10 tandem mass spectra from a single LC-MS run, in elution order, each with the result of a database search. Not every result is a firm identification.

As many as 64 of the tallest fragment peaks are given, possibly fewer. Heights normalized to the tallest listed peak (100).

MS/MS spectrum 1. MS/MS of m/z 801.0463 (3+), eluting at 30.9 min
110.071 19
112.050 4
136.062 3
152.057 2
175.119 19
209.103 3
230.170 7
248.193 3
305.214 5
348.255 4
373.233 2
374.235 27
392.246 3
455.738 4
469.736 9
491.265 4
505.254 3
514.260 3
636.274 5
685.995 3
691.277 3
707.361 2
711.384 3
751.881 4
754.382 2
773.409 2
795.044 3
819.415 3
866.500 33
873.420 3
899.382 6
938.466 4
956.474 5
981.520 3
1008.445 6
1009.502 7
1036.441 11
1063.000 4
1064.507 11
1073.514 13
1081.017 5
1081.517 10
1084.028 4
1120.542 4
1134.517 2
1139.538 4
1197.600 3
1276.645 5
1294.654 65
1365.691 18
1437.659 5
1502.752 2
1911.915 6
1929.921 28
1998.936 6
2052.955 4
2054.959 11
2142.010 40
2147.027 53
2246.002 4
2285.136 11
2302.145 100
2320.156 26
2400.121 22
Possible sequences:
1) [TMTpro]-S[Phospho]PSGGEHAPSEDSGK[TMTpro]DR: medium
2) [TMTpro]-SPS[Phospho]GGEHAPSEDSGK[TMTpro]DR: very low
The fragments leave the site open.
Peak annotations, taking the likeliest candidate: 1294.654: y9 | 866.500: y5 | 1929.921: y16 | 175.119: y1 | 110.071: immonium H | 1365.691: y10 | 1036.441: b7 | 469.736: b7-H3PO4^2 | 1009.502: b8-H3PO4 | 1911.915: y16-H2O | 899.382: b6 | 1008.445: a7 | 305.214: intact tag | 1276.645: y9-H2O | 1437.659: b12-H3PO4 | 938.466: b7-H3PO4 | 751.881: y11^2 | 491.265: y6^2 | 505.254: b8-H3PO4^2 | 981.520: y6 | 873.420: y14^2 | 1197.600: y8 | 795.044: parent-H2O^3 | 1502.752: y11

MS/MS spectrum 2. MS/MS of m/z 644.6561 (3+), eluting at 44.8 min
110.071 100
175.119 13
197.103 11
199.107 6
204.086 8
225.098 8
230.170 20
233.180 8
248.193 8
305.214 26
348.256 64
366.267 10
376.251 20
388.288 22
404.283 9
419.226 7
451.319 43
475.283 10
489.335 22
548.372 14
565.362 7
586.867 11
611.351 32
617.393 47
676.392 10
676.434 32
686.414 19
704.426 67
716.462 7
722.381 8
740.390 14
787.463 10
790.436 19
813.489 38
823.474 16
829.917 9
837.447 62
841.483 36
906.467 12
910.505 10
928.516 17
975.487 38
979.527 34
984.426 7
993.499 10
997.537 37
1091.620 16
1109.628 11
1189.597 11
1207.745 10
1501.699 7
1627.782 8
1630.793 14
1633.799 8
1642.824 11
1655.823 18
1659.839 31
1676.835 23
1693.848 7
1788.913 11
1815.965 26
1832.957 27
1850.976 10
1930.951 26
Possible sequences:
1) [TMTpro]-ALQSHSS[Phospho]PEC[Carbamidomethyl]K[TMTpro]: high
Precursor error: -0.2 ppm
Peak annotations: 110.071: immonium H | 704.426: b4 | 348.256: a1 | 837.447: y4 | 617.393: b3 | 451.319: y1 | 813.489: a5 | 997.537: b7-H3PO4 | 841.483: b5 | 611.351: y2 | 676.434: a4 | 305.214: intact tag | 489.335: b2 | 376.251: b1 | 686.414: b4-H2O | 928.516: b6 | 823.474: b5-H2O | 740.390: y3 | 906.467: y5-H3PO4 | 197.103: SH-CO internal | 993.499: y6-H3PO4 | 910.505: b6-H2O | 225.098: SH internal | 722.381: y3-H2O | 419.226: y4^2

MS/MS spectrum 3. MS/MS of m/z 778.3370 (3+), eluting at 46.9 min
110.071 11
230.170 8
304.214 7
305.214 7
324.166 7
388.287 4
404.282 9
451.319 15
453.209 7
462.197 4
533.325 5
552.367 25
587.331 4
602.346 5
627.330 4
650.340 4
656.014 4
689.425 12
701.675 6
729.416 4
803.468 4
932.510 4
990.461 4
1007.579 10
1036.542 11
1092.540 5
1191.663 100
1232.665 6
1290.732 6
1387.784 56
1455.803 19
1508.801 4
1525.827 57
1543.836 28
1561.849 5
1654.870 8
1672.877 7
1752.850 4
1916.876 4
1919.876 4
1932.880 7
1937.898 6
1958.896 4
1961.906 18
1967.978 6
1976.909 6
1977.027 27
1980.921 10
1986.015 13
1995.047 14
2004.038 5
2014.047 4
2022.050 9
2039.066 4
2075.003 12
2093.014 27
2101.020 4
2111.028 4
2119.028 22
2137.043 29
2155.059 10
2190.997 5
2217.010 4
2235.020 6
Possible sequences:
1) [TMTpro]-VES[Phospho]TS[Phospho]GSEC[Carbamidomethyl]ENHTK[TMTpro]: very low
2) [TMTpro]-VES[Phospho]TSGS[Phospho]EC[Carbamidomethyl]ENHTK[TMTpro]: very low
3) [TMTpro]-VES[Phospho]T[Phospho]SGSEC[Carbamidomethyl]ENHTK[TMTpro]: very low
The fragments leave the site open.
Peak annotations, taking the likeliest candidate: 552.367: y2 | 451.319: y1 | 689.425: y3 | 110.071: immonium H | 404.282: b1 | 305.214: intact tag | 1092.540: y6 | 533.325: b2 | 602.346: b3-H3PO4 | 803.468: y4 | 932.510: y5

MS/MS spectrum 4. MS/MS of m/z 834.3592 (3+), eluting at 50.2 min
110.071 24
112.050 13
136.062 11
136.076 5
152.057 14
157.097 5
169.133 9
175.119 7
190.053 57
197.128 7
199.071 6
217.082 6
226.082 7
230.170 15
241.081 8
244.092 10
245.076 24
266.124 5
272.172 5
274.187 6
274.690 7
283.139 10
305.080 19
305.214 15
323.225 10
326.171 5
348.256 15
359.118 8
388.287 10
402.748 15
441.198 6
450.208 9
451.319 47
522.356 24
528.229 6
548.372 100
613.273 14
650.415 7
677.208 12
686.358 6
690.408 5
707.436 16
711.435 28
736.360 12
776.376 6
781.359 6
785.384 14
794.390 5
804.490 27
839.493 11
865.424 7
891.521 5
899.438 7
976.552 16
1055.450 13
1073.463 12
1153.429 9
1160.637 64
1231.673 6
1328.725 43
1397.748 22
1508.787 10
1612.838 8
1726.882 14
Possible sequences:
1) [Acetyl]-M[Oxidation]DENENSQS[Phospho]PAPSHQYPK[TMTpro]: fairly high
2) [Acetyl]-M[Oxidation]DENENS[Phospho]QSPAPSHQYPK[TMTpro]: very low
The fragments leave the site open.
Precursor error: +0.8 ppm
Peak annotations, taking the likeliest candidate: 548.372: y2 | 1160.637: y7 | 190.053: b1 | 451.319: y1 | 1328.725: y9 | 711.435: y3 | 245.076: DE internal | 110.071: immonium H | 1397.748: y10-H3PO4 | 305.080: b2 | 976.552: y5 | 305.214: intact tag | 613.273: PSHQY internal | 1726.882: y13-H3PO4 | 677.208: b5 | 839.493: y4 | 244.092: EN internal | 450.208: PSHQ internal | 241.081: b2-CH4SO | 1612.838: y12-H3PO4 | 359.118: DEN internal | 274.690: y2^2 | 226.082: EN-H2O internal | 217.082: DE-CO internal | 1231.673: y8 | 136.076: immonium Y | 266.124: HQ internal

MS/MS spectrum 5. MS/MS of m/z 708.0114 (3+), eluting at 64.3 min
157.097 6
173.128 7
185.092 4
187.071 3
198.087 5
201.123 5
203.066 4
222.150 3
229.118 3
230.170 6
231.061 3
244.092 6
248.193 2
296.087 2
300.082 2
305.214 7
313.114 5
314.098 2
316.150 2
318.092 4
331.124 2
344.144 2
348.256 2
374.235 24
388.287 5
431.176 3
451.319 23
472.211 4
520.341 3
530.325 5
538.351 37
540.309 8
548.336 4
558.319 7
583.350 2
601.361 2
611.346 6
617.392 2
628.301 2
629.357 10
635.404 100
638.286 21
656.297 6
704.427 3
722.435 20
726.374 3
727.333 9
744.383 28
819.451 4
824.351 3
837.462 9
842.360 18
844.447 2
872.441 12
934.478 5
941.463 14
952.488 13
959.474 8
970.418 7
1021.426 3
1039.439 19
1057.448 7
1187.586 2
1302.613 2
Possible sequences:
1) [TMTpro]-S[Phospho]PSADQSLDDSPSK[TMTpro]: high
Precursor error: -0.0 ppm
Peak annotations: 635.404: y3 | 538.351: y2 | 744.383: b5-H3PO4 | 451.319: y1 | 638.286: b3-H2O | 722.435: y4 | 1039.439: b7-H2O | 842.360: b5 | 952.488: y6 | 872.441: b6-H3PO4 | 629.357: b4-H3PO4 | 837.462: y5 | 727.333: b4 | 959.474: b7-H3PO4 | 558.319: b3-H3PO4 | 1057.448: b7 | 173.128: SL-CO internal | 305.214: intact tag | 970.418: b6 | 244.092: DQ internal | 157.097: PS-CO internal | 656.297: b3 | 313.114: DQS-H2O internal | 201.123: SL internal | 934.478: y6-H2O | 472.211: b1 | 819.451: y5-H2O | 203.066: DS internal | 185.092: PS internal | 318.092: DDS internal | 824.351: b5-H2O | 704.427: y4-H2O | 187.071: AD internal | 520.341: y2-H2O | 229.118: LD internal | 431.176: SLDD internal | 231.061: DD internal | 1302.613: b10-H3PO4 | 331.124: DQS internal | 344.144: LDD internal | 300.082: DDS-H2O internal | 628.301: a3 | 316.150: SLD internal | 617.392: y3-H2O | 1187.586: b9-H3PO4

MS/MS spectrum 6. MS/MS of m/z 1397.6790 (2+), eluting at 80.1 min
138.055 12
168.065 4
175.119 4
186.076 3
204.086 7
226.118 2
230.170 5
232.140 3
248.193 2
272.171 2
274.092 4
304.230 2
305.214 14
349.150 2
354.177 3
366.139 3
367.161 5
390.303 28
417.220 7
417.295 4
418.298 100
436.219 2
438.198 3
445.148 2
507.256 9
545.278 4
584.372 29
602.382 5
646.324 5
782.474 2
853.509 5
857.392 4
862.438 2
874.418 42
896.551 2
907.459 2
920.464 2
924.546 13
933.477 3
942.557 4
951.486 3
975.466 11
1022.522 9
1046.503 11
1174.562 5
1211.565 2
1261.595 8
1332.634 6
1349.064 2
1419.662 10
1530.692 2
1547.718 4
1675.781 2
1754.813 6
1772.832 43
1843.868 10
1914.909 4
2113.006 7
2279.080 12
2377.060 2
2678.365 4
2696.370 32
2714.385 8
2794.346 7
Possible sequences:
1) [TMTpro]-LPS[Phospho]PTAAPQQSASQATPMTQGQGR: high
Precursor error: -0.3 ppm
Peak annotations: 418.298: b1 | 1772.832: y17 | 874.418: y8 | 584.372: b3-H3PO4 | 390.303: a1 | 305.214: intact tag | 924.546: b7-H3PO4 | 2279.080: y23-H3PO4 | 1046.503: y10 | 975.466: y9 | 1419.662: y14 | 1843.868: y18 | 1022.522: b7 | 1261.595: y12 | 2794.346: parent | 417.220: y4 | 2113.006: y21 | 1754.813: y17-H2O | 1332.634: y13 | 853.509: b6-H3PO4 | 1174.562: y11 | 646.324: y6 | 545.278: y5 | 175.119: y1 | 857.392: y8-NH3 | 1547.718: y15 | 1914.909: y19 | 354.177: PQQ internal | 232.140: y2 | 951.486: b6 | 933.477: b6-H2O | 2377.060: y23 | 782.474: b5-H3PO4 | 1530.692: y15-NH3 | 226.118: PQ internal | 862.438: b5-H2O | 1675.781: y16

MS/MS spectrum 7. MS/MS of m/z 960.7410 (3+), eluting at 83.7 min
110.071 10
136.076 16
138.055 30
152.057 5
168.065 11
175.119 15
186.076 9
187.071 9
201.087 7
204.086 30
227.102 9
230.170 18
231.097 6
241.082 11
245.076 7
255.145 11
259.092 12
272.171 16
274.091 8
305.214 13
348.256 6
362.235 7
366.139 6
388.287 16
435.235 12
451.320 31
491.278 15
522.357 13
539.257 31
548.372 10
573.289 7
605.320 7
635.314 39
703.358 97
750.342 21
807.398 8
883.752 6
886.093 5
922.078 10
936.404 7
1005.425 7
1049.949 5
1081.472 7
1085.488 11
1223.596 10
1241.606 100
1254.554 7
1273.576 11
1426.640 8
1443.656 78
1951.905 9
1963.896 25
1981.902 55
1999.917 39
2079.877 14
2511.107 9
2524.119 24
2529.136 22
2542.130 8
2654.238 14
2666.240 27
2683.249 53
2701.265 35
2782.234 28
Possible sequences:
1) [TMTpro]-GEPDPERSS[Phospho]PPMLS[Phospho]ADDAEYPR: fairly high
2) [TMTpro]-GEPDPERS[Phospho]SPPMLS[Phospho]ADDAEYPR: very low
The fragments leave the site open.
Precursor error: -1.2 ppm
Peak annotations, taking the likeliest candidate: 1241.606: b9-H3PO4 | 703.358: b4 | 1443.656: y13-H3PO4 | 635.314: y5 | 750.342: y6 | 272.171: y2 | 136.076: immonium Y | 491.278: b2 | 175.119: y1 | 2079.877: y18-H3PO4 | 305.214: intact tag | 435.235: y3 | 255.145: y2-NH3 | 1005.425: y9-H3PO4 | 936.404: y8 | 362.235: b1

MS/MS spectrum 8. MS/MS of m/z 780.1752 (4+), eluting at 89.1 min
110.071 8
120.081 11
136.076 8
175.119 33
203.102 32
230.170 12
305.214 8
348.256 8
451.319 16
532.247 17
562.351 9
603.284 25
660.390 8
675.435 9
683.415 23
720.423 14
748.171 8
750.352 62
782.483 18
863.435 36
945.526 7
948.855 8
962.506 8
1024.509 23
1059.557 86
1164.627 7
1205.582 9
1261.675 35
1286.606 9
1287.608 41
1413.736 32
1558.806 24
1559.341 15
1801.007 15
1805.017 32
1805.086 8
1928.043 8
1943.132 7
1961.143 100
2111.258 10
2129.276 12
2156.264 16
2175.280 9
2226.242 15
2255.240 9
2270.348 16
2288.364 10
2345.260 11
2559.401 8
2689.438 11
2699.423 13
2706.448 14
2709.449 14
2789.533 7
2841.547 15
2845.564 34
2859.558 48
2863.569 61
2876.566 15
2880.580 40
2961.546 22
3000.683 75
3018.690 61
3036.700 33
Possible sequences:
1) [TMTpro]-GVTIPYRPK[TMTpro]PSSS[Phospho]PVIFAGGQDR: medium
2) [TMTpro]-GVTIPYRPK[TMTpro]PSS[Phospho]SPVIFAGGQDR: very low
3) [TMTpro]-GVTIPYRPK[TMTpro]PS[Phospho]SSPVIFAGGQDR: very low
The fragments leave the site open.
Peak annotations, taking the likeliest candidate: 1961.143: b13-H3PO4 | 1059.557: y10 | 750.352: y7 | 863.435: y8 | 2845.564: b22-H3PO4 | 175.119: y1 | 603.284: y6 | 532.247: y5 | 2270.348: b16-H3PO4 | 1559.341: parent^2 | 2345.260: y19-H3PO4 | 120.081: immonium F | 675.435: b4 | 562.351: b3 | 2255.240: b15 | 2559.401: y21-H3PO4 | 136.076: immonium Y | 962.506: y9 | 1805.086: b11 | 305.214: intact tag

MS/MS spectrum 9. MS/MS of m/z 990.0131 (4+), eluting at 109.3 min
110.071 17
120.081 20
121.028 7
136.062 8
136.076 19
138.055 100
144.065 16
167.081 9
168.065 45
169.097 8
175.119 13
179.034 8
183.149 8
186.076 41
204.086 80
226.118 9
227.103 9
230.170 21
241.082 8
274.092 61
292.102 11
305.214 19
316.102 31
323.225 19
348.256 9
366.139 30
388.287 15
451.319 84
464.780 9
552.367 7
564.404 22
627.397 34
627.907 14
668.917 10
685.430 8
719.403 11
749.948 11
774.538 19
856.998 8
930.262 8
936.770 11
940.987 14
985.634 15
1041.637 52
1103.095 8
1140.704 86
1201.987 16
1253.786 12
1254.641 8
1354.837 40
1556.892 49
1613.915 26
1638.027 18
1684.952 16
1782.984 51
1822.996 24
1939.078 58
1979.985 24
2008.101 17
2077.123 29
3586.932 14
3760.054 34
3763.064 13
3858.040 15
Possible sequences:
1) [TMTpro]-RPTPATLVLTSDQS[Phospho]S[Phospho]PEVDEDRIPNPLLK[TMTpro]: high
Precursor error: +1.0 ppm
Peak annotations: 1140.704: b8 | 451.319: y1 | 1939.078: y14 | 1041.637: b7 | 1556.892: b12 | 1354.837: b10 | 627.397: b9^2 | 1613.915: y11 | 564.404: y2 | 305.214: intact tag | 774.538: y4 | 2008.101: y15-H3PO4 | 1684.952: b13 | 985.634: y6 | 627.907: y8^2 | 1253.786: b9 | 749.948: y10^2 | 668.917: b10-H2O^2 | 464.780: b6^2 | 685.430: y9^2 | 856.998: y12^2

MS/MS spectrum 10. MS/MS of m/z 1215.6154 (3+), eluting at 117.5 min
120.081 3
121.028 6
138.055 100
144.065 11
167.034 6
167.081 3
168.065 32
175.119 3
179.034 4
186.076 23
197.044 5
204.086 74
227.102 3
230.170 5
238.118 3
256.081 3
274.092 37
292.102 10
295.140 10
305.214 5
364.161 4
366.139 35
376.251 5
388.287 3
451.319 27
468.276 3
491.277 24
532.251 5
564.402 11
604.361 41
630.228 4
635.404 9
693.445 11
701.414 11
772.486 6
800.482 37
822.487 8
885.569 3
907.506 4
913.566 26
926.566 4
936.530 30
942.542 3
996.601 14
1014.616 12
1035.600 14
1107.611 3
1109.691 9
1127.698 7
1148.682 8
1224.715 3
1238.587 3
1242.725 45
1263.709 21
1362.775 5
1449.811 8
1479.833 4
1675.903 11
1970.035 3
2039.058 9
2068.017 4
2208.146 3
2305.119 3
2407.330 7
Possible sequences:
1) [TMTpro]-ADLPVITIDPAS[Phospho]PQS[Phospho]PESVDLVNEELK[TMTpro]: high
Precursor error: +2.0 ppm
Peak annotations: 1242.725: b9 | 604.361: b3 | 800.482: b5 | 936.530: y5 | 451.319: y1 | 913.566: b6 | 491.277: b2 | 1263.709: y8 | 996.601: b7-H2O | 1035.600: y6 | 1014.616: b7 | 1675.903: y12 | 564.402: y2 | 693.445: y3 | 701.414: b4 | 1109.691: b8-H2O | 822.487: y4 | 1148.682: y7 | 1449.811: y10 | 1127.698: b8 | 772.486: a5 | 376.251: b1 | 305.214: intact tag | 1362.775: y9 | 1479.833: b12-H3PO4 | 2068.017: y15 | 227.102: PE internal | 2305.119: y18-H3PO4 | 1970.035: y15-H3PO4 | 1224.715: b9-H2O | 885.569: a6

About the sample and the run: The biological source of the sample is Rattus norvegicus. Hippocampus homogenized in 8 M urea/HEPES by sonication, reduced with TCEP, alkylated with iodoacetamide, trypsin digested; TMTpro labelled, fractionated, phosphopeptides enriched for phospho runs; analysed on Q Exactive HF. Conditions of this sample: material: hippocampus; time: aged (70 weeks old at start); extract: phosphopeptide enrichment; tmt mix: ethanol gavage and water gavage rats; fraction: 11. Proteins were subjected to digestion with trypsin. The instrument in this experiment was Q Exactive HF.